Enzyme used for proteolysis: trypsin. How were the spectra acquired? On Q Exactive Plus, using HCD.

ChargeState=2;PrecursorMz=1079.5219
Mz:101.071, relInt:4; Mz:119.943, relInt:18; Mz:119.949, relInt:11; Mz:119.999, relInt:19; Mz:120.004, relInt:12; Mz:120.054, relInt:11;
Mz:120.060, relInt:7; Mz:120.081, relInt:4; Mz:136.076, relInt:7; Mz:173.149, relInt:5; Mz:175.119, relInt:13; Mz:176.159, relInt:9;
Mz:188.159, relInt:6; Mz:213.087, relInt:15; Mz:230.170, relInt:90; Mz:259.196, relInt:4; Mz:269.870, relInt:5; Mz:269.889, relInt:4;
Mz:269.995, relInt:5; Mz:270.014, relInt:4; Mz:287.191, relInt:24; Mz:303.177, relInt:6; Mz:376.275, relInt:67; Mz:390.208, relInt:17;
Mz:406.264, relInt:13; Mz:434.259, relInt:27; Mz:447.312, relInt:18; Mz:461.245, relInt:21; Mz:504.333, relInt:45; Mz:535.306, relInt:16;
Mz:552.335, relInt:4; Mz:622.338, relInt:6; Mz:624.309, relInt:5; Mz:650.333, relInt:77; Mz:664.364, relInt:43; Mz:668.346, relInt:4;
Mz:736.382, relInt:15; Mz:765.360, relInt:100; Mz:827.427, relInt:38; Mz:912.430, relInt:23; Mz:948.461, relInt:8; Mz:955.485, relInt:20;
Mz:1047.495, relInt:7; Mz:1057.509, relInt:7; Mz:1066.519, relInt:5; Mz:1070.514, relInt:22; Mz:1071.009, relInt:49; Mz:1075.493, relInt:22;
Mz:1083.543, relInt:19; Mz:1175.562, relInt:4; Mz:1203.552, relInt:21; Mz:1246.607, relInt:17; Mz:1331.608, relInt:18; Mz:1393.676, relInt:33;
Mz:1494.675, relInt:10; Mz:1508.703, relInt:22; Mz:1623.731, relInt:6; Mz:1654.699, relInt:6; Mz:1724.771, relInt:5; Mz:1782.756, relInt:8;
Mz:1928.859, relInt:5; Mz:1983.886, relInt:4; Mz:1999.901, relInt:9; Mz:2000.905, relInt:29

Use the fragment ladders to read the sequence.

Neutral mass 2157.029 Da (precursor m/z 1079.5219, 2+).

From a start of water plus a proton (19.018), the y ions read from the C-terminal end:
y1 376.275: +357.257 = K(+229.16)
y2 447.312: +71.037 = A
y3 504.333: +57.021 = G
y4 664.364: +160.031 = C(+57.02)
y5 827.427: +163.063 = Y
y6 955.485: +128.058 = Q
y7 1083.543: +128.058 = Q
y8 1246.607: +163.064 = Y
y9 1393.676: +147.069 = F
y10 1508.703: +115.027 = D
y11 1623.731: +115.028 = D
y12 1724.771: +101.040 = T
How far from the last y ion to MH+? 433.27 = possibly F + G, after taking off the terminal +229.16 (order not shown)

b series, N-terminal end first, starting from the mass of a proton (1.007):
b1 287.191: +286.184 = G with the terminal +229.16
b2 434.259: +147.068 = F
b3 535.306: +101.047 = T
b4 650.333: +115.027 = D
b5 765.360: +115.027 = D
b6 912.430: +147.070 = F
b7 1075.493: +163.063 = Y
b8 1203.552: +128.059 = Q
b9 1331.608: +128.056 = Q
b10 1494.675: +163.067 = Y
b11 1654.699: +160.024 = C(+57.02)
b ion 1782.756: +128.057 = possibly Q, or A + G (order not shown)
MH+ less water exceeds the last b ion by 357.27, corresponding to K(+229.16)

The peptide comes out as [+229.1629]-GFTDDFYQQYC[+57.0215]GAK[+229.1629], calculated mass 2157.024 Da.

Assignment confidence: very strong
Marked peaks: 101.071 [imm Q] | 120.081 [imm F] | 136.076 [imm Y] | 230.170 [intact tag] | 259.196 [a1] | 287.191 [b1] | 376.275 [y1] | 406.264 [a2] | 434.259 [b2] | 447.312 [y2] | 504.333 [y3] | 535.306 [b3] | 622.338 [a4] | 650.333 [b4] | 664.364 [y4] | 765.360 [b5] | 827.427 [y5] | 912.430 [b6] | 955.485 [y6] | 1047.495 [a7] | 1066.519 [y7-NH3] | 1070.514 [parent-H2O(2+)] | 1071.009 [parent-NH3(2+)] | 1075.493 [b7] | 1083.543 [y7] | 1175.562 [a8] | 1203.552 [b8] | 1246.607 [y8] | 1331.608 [b9] | 1393.676 [y9] | 1494.675 [b10] | 1508.703 [y10] | 1623.731 [y11] | 1654.699 [b11] | 1724.771 [y12] | 1782.756 [b13]